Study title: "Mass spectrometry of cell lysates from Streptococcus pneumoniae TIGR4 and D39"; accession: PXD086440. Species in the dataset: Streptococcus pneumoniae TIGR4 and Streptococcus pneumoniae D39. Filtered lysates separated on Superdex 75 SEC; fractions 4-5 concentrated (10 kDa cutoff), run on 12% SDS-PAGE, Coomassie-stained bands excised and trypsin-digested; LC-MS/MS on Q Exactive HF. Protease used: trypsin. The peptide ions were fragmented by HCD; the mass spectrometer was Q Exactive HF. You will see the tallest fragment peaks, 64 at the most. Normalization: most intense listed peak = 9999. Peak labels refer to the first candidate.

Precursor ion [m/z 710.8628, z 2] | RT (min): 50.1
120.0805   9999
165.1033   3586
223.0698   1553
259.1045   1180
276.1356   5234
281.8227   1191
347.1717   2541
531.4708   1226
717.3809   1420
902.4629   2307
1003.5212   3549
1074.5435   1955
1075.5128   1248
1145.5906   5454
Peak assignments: 717.3809 -> y6, 902.4629 -> y8, 1003.5212 -> y9, 1074.5435 -> y10, 1145.5906 -> y11, 276.1356 -> b2, 347.1717 -> b3, 259.1045 -> b2-NH3, 120.0805 -> Imm-F
ID: FQAATGQLEQTAR [90%]
Chemical formula: C60H97N19O21
Share of listed intensity explained: 79%
Cleavages seen: 5 of 12
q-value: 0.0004
Source protein: Large ribosomal subunit protein uL29 (rpmC, Q04MM8)
Protein positions: 37-49
Taxon: Streptococcus pneumoniae
Measured neutral mass: 1419.711 Da
Order not fixed by the main ion series: F1-Q2, G6-Q7, L8-R13